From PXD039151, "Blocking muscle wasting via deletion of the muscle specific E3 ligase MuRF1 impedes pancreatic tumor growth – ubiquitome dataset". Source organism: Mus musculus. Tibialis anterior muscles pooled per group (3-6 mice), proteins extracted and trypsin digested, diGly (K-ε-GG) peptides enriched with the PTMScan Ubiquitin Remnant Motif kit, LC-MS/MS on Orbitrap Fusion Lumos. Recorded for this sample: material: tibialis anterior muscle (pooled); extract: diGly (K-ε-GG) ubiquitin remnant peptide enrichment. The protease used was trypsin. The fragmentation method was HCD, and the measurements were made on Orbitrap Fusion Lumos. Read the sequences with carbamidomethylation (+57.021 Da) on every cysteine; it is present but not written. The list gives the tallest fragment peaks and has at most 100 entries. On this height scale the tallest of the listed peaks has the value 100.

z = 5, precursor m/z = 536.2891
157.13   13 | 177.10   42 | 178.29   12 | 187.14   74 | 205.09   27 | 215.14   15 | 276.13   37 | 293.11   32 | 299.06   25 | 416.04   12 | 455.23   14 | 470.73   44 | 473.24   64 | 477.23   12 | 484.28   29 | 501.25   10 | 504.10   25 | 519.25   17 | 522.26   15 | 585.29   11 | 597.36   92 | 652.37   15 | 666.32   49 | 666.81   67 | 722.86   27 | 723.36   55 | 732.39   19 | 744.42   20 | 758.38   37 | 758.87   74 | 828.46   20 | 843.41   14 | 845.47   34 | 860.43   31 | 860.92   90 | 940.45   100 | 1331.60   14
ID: KLGANLFTIGFAIYEVPKEMHGNK [high]
Modified residues: none; Precursor error: -0.2 ppm; Matched intensity: 50%; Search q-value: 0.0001; From protein: Calpain-3 (Capn3, Q64691); Species: Mus musculus
Marked peaks: 455.23 y4 | 843.41 y7 | 940.45 y8 | 470.73 y8^2 | 1331.60 y11 | 666.32 y11^2 | 722.86 y12^2 | 758.38 y13^2 | 860.43 y15^2 | 484.28 b5 | 597.36 b6 | 744.42 b7 | 845.47 b8 | 828.46 b8-NH3 | 276.13 internal-GFA | 477.23 internal-AIYE | 666.81 y11^2+i